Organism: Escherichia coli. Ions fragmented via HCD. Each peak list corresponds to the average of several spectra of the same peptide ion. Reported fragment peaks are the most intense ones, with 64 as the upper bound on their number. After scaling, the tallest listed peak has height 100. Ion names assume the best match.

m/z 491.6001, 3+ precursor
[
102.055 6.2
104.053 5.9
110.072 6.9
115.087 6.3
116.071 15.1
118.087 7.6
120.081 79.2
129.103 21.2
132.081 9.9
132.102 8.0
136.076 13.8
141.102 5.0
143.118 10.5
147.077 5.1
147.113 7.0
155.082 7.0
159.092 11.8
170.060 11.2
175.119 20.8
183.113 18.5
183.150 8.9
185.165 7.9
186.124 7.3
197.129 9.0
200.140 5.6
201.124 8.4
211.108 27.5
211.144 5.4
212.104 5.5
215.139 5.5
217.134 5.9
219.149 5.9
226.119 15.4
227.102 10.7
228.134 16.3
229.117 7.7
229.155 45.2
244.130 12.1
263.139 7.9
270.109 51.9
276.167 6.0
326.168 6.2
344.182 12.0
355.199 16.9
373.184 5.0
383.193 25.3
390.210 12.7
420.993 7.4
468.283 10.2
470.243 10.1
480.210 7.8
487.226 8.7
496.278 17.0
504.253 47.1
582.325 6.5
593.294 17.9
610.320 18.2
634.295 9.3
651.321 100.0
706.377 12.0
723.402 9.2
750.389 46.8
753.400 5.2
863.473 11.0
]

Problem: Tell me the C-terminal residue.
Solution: R = arginine.

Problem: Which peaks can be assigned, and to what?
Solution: y_1 at 175.119; y_2 at 276.167; y_3 at 390.210; y_4 at 504.253; y_5 at 651.321; y_5++ at 326.168; y_6 at 750.389; y_7 at 863.473; b_2 at 228.134; b_6 at 610.320; b_7 at 723.402; y_3-NH3 at 373.184; y_4-NH3 at 487.226; y_5-NH3 at 634.295; b_2-NH3 at 211.108; b_5-NH3 at 480.210; b_6-NH3 at 593.294; b_7-NH3 at 706.377; a_2 at 200.140; a_6 at 582.325; PG internal at 155.082; DL-CO internal at 201.124; NP internal at 212.104; DL internal at 229.117; PGD internal at 270.109; PGDL internal at 383.193; PGDLL internal at 496.278; immonium F at 120.081

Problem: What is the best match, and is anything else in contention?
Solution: LNPGDLLVFNNTR
Assignment confidence: secure

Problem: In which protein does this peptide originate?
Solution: S-adenosylmethionine:tRNA ribosyltransferase-isomerase (queA, P0A7F9), residues 50 to 62.

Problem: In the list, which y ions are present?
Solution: y1, y2, y3, y4, y5, y6 and y7.